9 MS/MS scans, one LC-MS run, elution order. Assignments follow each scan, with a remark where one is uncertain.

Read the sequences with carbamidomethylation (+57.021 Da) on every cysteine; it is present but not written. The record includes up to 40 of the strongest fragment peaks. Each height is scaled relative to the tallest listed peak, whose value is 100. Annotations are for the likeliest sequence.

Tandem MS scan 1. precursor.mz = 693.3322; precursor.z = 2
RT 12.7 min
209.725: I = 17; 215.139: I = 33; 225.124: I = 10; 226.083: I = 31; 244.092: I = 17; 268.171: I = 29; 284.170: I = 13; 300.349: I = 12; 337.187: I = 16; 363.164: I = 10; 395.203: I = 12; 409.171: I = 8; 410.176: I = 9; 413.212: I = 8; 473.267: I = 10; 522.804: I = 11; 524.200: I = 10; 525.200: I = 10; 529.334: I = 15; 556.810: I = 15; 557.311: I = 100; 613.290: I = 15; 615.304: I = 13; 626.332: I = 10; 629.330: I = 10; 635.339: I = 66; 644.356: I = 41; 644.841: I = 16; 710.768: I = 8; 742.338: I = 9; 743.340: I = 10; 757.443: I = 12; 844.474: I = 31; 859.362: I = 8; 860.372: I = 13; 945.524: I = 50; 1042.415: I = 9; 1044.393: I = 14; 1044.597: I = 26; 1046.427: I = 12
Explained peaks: b3-H3PO4 = 244.09 | y2 = 268.17 | y8++ = 473.27 | y9++ = 522.80 | y4 = 529.33 | y10-H3PO4++ = 557.31 | y5 = 644.36 | y6 = 757.44 | y7 = 844.47 | y8 = 945.52 | y9 = 1044.60
Match: SSS[+79.9663]VTSIDK[+4.0251]ESR[+6.0201]
Assignment confidence: 90%
Precursor mass error: +1.3 ppm
Cleavages seen: 7 of 11
Protein: Syntaxin-binding protein 5 (STXBP5, Q5T5C0)
Protein positions: 780-791
Order not shown by the fragments: S1-S3, K9-E10, S11-R12

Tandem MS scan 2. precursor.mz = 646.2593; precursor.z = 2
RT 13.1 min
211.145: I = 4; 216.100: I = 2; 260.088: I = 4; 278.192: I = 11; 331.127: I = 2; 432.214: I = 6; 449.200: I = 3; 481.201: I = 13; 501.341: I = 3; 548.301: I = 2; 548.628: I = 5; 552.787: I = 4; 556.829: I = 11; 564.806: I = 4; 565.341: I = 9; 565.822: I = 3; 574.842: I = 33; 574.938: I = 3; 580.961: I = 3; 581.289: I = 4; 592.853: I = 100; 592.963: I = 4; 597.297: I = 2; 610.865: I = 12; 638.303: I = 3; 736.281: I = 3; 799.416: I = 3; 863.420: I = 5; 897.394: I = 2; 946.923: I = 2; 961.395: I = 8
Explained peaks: b3 = 216.10 | internal SGD = 260.09 | y2 = 278.19 | b4 = 331.13 | y9-H3PO4++ = 432.21 | y9-CH4SO++ = 449.20 | y9++ = 481.20 | y6-H3PO4 = 638.30 | y6 = 736.28 | y9-H3PO4 = 863.42 | y9-CH4SO = 897.39 | y9 = 961.40
Match: ASGDPGASGM[+15.9949]S[+79.9663]PR[+6.0201]
Assignment confidence: 65%
Other contenders: ASGDPGAS[+79.9663]GM[+15.9949]SPR[+6.0201] (confidence 15%)
The doubt is over which residue is modified.
Protein: Putative RNA-binding protein 15B (RBM15B, Q8NDT2)
Protein positions: 99-111

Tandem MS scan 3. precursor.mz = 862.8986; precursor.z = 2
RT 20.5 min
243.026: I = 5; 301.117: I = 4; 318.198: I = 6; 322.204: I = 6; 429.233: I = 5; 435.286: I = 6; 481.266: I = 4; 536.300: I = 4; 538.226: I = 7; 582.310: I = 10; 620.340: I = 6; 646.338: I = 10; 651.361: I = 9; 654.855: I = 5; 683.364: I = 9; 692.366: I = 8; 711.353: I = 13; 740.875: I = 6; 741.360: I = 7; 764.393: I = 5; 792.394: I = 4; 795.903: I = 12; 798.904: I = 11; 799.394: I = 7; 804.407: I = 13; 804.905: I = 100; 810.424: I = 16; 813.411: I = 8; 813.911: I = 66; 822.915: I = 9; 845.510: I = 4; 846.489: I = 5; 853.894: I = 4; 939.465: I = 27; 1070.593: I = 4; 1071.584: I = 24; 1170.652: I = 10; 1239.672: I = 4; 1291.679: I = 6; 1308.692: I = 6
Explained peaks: b4 = 301.12 | y2 = 318.20 | y3 = 481.27 | y8++ = 536.30 | y4 = 582.31 | y10-H3PO4++ = 620.34 | y12-H3PO4++ = 692.37 | y5 = 711.35 | y12++ = 741.36 | y6 = 810.42 | precursor-H3PO4++ = 813.91 | precursor-H2O++ = 853.89 | y7 = 939.47 | y8 = 1071.58 | y9 = 1170.65 | y10-H3PO4 = 1239.67
Match: AGDGSS[+79.9663]VK[+4.0251]EVETYHR[+6.0201]
Assignment confidence: 95%
Precursor mass error: +0.9 ppm
Cleavages seen: 10 of 14
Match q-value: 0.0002
Protein: ATPase family AAA domain-containing protein 2 (ATAD2, Q6PL18)
Protein positions: 56-70
Order not shown by the fragments: A1-D3, S5-S6, H14-R15

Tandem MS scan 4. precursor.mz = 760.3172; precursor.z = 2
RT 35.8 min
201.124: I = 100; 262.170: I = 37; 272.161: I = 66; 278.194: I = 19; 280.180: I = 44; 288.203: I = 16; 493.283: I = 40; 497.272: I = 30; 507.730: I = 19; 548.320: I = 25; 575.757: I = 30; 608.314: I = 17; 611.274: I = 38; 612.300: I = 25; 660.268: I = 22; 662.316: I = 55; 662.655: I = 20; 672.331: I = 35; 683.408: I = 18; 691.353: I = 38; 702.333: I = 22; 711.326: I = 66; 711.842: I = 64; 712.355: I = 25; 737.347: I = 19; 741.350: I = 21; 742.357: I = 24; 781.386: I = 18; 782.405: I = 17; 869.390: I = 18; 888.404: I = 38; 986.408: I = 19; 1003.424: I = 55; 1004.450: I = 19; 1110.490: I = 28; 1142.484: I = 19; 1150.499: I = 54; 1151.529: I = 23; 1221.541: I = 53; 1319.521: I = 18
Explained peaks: b2 = 201.12 | y2-H2O = 262.17 | b3 = 272.16 | y2 = 280.18 | y10-H3PO4++ = 575.76 | y11-H3PO4++ = 611.27 | y11++ = 660.27 | y6-H3PO4 = 672.33 | precursor-H3PO4++ = 711.33 | b8-H2O = 869.39 | y8-H3PO4 = 888.40 | y9-H3PO4 = 1003.42 | b11-H3PO4 = 1142.48 | y10-H3PO4 = 1150.50 | y11-H3PO4 = 1221.54 | y11 = 1319.52
Match: SLAFDSEHS[+79.9663]ADEK[+4.0251]
Assignment confidence: 70%
Other contenders: SLAFDS[+79.9663]EHSADEK[+4.0251] (confidence 30%)
The doubt is over which residue is modified.
Protein: Histone-lysine N-methyltransferase, H3 lysine-36 specific (NSD1, Q96L73)
Protein positions: 478-490

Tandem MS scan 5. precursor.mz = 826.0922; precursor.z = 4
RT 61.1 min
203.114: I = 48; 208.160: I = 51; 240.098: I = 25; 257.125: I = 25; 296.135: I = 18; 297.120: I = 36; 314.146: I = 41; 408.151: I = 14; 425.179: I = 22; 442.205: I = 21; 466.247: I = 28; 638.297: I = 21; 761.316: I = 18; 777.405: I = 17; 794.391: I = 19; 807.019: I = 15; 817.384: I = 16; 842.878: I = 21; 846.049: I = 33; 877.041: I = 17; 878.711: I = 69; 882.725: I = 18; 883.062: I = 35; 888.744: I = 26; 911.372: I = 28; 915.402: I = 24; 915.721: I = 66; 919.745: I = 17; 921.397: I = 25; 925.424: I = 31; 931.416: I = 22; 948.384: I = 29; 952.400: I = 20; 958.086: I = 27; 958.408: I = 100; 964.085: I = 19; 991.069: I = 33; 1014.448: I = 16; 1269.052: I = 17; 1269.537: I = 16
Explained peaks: y2 = 208.16 | internal AGQ = 257.13 | b4-H2O = 296.14 | b4-NH3 = 297.12 | b4 = 314.15 | b5-NH3 = 425.18 | b5 = 442.21 | y4 = 466.25 | y6 = 638.30 | y14-H3PO4++ = 842.88 | y22+++ = 911.37 | y17-H3PO4++ = 1014.45
Match: GAGQQQSQEMMEVDR[+6.0201]R[+6.0201]VES[+79.9663]EES[+79.9663]GDEEGK[+4.0251]
Assignment confidence: 85%
Precursor mass error: +3.2 ppm
Cleavages seen: 6 of 27
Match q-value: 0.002
Protein: Protein phosphatase 1 regulatory subunit 7 (PPP1R7, Q15435)
Protein positions: 6-33
Order not shown by the fragments: G1-Q4, S7-S22, G23-D24, G27-K28

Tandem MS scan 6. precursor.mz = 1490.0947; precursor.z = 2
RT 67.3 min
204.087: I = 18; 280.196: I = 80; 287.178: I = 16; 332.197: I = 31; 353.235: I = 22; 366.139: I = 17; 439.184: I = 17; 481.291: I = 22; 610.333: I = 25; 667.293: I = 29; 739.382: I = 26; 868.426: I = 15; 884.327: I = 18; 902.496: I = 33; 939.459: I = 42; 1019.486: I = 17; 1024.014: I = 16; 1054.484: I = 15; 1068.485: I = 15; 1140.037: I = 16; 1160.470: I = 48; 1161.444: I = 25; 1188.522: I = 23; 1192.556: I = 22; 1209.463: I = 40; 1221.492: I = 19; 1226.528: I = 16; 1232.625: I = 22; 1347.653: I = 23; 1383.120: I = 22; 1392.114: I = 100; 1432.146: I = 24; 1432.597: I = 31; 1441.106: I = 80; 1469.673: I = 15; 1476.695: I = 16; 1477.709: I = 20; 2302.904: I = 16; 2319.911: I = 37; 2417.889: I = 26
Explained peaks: internal FK[+4.0251] = 280.20 | b3 = 332.20 | y3 = 353.24 | internal PPED = 439.18 | y4 = 481.29 | y5 = 610.33 | y6 = 739.38 | y7 = 868.43 | b8 = 902.50 | y8 = 939.46 | y9 = 1054.48 | y21-H3PO4++ = 1209.46 | y10 = 1221.49 | b11 = 1232.63 | b12 = 1347.65 | precursor-H3PO4++ = 1441.11 | b13 = 1476.70 | b13 iso1 = 1477.71 | y21-H3PO4 = 2417.89
Match: ALFK[+4.0251]PPEDSQDDES[+79.9663]DS[+79.9663]DAEEEQTTK[+4.0251]
Assignment confidence: 99%
Precursor mass error: +1.0 ppm
Cleavages seen: 13 of 24
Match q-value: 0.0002
Protein: THO complex subunit 5 (THOC5, Q13769)
Protein positions: 299-323
Order not shown by the fragments: A1-F3, K4-D8, S9-D11, S14-D15, T23-K25

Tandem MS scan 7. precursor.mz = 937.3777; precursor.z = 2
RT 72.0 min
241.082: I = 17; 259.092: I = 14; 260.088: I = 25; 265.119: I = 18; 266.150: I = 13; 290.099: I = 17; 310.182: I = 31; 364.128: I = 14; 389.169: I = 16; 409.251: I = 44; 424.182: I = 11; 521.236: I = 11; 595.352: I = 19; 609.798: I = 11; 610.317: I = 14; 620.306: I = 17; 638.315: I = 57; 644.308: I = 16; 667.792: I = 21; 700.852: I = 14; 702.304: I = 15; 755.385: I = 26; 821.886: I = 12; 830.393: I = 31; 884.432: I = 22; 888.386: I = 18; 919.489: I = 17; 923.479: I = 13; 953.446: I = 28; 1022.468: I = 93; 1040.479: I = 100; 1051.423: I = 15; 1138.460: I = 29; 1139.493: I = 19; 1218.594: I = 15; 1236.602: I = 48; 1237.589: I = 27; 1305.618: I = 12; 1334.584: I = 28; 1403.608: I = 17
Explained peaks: b3 = 260.09 | y2 = 310.18 | internal S[+79.9663]PV = 364.13 | y3 = 409.25 | y5 = 595.35 | b7-H3PO4 = 638.32 | y11++ = 667.79 | y12-H3PO4++ = 702.30 | y6 = 755.39 | y7 = 884.43 | precursor-H3PO4++ = 888.39 | y8-H3PO4 = 953.45 | y9-H3PO4 = 1040.48 | y8 = 1051.42 | y9 = 1138.46 | y11-H3PO4 = 1236.60 | y11 = 1334.58 | y12-H3PO4 = 1403.61
Match: DGSIS[+79.9663]PVSS[+79.9663]ECSVVER[+6.0201]
Assignment confidence: 98%
Precursor mass error: +5.3 ppm
Cleavages seen: 9 of 15
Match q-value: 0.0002
Protein: Zinc finger and BTB domain-containing protein 44 (ZBTB44, Q8NCP5)
Protein positions: 157-172
Order not shown by the fragments: D1-S3, I4-S5, P6-V7, S12-V13, E15-R16

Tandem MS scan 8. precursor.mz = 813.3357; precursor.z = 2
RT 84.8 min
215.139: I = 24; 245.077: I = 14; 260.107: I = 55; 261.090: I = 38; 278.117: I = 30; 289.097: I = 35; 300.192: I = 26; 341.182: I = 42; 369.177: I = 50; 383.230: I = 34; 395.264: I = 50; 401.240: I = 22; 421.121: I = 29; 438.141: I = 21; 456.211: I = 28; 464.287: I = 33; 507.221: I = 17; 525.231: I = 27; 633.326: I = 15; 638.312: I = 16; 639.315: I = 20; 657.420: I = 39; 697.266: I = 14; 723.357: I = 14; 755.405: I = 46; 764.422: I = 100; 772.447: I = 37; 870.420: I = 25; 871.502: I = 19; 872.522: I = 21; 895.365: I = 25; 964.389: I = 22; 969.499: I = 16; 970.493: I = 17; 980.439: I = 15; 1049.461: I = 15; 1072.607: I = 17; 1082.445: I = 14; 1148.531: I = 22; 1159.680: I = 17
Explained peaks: y2-H2O = 260.11 | y2-NH3 = 261.09 | y2 = 278.12 | b3 = 300.19 | b4-H2O = 383.23 | b4 = 401.24 | y3-NH3 = 421.12 | b6-H3PO4 = 633.33 | y6 = 697.27 | y8 = 895.37 | y9-H3PO4 = 964.39
Match: SVITYS[+79.9663]PTTGTCQM
Assignment confidence: 95%
Precursor mass error: +3.3 ppm
Cleavages seen: 5 of 13
Protein: Centromere protein R (ITGB3BP, Q13352)
Protein positions: 28-41
Order not shown by the fragments: S1-I3, Y5-S6, P7-T8, T9-C12, Q13-M14

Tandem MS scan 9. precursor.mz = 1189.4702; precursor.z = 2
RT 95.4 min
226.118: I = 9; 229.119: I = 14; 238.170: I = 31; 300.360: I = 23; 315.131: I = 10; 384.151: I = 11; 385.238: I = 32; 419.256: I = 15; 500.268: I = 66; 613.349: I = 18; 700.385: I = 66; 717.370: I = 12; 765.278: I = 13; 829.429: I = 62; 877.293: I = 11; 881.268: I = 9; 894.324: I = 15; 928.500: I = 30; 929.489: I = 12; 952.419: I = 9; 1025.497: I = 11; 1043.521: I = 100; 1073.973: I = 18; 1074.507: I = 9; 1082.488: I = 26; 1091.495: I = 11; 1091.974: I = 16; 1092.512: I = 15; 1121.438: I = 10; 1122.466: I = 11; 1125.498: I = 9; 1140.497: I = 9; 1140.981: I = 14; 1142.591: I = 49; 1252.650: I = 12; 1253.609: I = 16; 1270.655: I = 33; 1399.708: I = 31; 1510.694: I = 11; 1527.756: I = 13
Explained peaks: internal VE = 229.12 | y2 = 238.17 | b3 = 315.13 | b4-H3PO4 = 384.15 | y3 = 385.24 | y4 = 500.27 | y5 = 613.35 | y6 = 700.39 | y7 = 829.43 | b8-H3PO4 = 881.27 | y8 = 928.50 | y9 = 1043.52 | precursor-H3PO4++ = 1140.50 | y10 = 1142.59 | y11-H2O = 1252.65 | y11-NH3 = 1253.61 | y11 = 1270.66 | y12 = 1399.71 | y13 = 1527.76
Match: GQES[+79.9663]S[+79.9663]SDQEQVDVESIDFSK[+4.0251]
Assignment confidence: 55%
Other contenders: GQES[+79.9663]SS[+79.9663]DQEQVDVESIDFSK[+4.0251] (confidence 30%); GQESS[+79.9663]S[+79.9663]DQEQVDVESIDFSK[+4.0251] (confidence 15%)
The doubt is over which residue is modified.
Protein: Chromosome alignment-maintaining phosphoprotein 1 (CHAMP1, Q96JM3)
Protein positions: 648-667

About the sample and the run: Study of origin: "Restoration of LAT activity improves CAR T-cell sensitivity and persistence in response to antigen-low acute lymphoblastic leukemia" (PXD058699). The origin of the sample is Homo sapiens. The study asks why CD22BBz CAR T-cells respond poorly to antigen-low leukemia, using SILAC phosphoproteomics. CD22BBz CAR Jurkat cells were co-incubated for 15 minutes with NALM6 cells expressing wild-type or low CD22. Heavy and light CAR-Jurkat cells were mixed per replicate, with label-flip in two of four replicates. Recorded for this sample: strain: Jurkat (CD22BBz CAR clone) co-incubated with NALM6; material: cells; time: 15 min co-incubation; extract: phosphopeptides (TiO2 and Fe-NTA enrichment); fraction: high pH fraction 6. Cleaved with trypsin. MS/MS on Q Exactive HF-X, fragmentation by HCD.